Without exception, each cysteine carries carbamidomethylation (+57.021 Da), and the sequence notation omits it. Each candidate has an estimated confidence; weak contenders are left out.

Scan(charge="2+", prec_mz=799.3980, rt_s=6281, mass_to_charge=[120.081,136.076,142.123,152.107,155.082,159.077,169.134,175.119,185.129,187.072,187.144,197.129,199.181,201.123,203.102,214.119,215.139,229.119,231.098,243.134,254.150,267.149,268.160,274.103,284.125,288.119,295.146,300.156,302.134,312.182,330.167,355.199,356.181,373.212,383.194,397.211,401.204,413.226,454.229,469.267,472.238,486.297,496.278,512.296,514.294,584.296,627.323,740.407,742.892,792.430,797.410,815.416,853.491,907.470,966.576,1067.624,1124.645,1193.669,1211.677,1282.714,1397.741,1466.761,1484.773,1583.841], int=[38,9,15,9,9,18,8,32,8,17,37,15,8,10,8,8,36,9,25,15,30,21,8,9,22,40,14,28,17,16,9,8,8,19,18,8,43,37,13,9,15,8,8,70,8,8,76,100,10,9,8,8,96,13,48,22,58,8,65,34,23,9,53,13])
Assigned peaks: -
Peptide candidates: unknown
Precursor neutral mass: 1596.781 Da

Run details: Species: Moorella thermoacetica ATCC 39073. Recorded for this sample: strain: ATCC 39073. Proteins were digested with trypsin. Acquisition details: instrument Orbitrap Fusion Lumos, fragmentation HCD.